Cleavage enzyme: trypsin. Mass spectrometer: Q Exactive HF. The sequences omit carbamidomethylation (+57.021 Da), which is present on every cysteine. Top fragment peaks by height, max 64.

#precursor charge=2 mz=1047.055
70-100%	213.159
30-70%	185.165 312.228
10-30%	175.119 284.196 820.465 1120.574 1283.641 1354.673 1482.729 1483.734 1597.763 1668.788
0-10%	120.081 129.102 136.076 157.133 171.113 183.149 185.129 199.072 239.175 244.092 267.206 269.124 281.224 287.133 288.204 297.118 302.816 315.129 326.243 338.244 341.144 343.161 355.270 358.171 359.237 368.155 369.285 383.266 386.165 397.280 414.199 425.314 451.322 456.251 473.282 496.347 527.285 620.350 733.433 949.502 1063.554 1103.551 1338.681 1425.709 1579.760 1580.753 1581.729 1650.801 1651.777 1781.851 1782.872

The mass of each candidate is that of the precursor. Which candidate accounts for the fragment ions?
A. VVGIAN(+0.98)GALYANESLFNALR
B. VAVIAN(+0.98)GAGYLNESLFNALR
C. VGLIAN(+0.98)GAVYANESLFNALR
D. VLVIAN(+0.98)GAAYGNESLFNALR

Selected: D, VLVIAN(+0.98)GAAYGNESLFNALR.

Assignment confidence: 99%
Annotation: 120.081 (imm(F)); 136.076 (imm(Y)); 157.133 (int. IA-CO); 175.119 (y1); 185.129 (int. IA); 185.165 (a2); 213.159 (b2); 244.092 (int. NE); 284.196 (int. VIA); 288.204 (y2); 312.228 (b3); 315.129 (int. AN(+0.98)GA); 326.243 (int. LVI); 359.237 (y3); 397.280 (int. LVIA); 425.314 (b4); 456.251 (y4-NH3); 473.282 (y4); 496.347 (b5); 620.350 (y5); 733.433 (y6); 820.465 (y7); 949.502 (y8); 1063.554 (y9); 1103.551 (y10-NH3); 1120.574 (y10); 1283.641 (y11); 1354.673 (y12); 1425.709 (y13); 1482.729 (y14); 1483.734 (y14 iso1); 1579.760 (y15-H2O); 1597.763 (y15); 1651.777 (y16-NH3); 1668.788 (y16)